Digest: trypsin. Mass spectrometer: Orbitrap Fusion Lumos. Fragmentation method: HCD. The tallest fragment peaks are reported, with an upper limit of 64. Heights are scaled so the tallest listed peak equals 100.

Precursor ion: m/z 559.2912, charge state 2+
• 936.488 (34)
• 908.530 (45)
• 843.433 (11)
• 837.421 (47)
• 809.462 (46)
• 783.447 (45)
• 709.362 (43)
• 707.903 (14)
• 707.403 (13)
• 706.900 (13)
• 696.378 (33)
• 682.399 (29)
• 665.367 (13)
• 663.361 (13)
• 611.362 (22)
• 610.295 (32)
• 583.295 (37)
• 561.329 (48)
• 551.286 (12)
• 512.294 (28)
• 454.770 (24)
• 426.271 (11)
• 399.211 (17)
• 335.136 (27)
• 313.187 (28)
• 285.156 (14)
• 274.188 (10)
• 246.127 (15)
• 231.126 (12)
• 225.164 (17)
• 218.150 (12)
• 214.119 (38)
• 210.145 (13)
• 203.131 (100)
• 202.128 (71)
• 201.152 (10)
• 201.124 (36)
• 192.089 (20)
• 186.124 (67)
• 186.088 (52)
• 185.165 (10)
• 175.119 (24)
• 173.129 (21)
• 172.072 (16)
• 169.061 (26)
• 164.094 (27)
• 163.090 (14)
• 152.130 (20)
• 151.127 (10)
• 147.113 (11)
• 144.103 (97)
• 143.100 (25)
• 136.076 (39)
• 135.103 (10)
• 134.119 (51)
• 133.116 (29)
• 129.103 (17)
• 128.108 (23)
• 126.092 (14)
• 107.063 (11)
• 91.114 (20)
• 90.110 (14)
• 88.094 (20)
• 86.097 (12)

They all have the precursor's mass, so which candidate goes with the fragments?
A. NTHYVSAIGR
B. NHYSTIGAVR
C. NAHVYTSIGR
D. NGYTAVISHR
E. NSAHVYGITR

Best fit: D

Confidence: confident, 99%
Fragment matches: immonium L/I = 86.097 | immonium Y = 136.076 | b2 = 172.072 | y1 = 175.119 | b3 = 335.136 | y3 = 399.211 | y4 = 512.294 | y5 = 611.362 | y6-NH3 = 665.367 | y6 = 682.399 | y7 = 783.447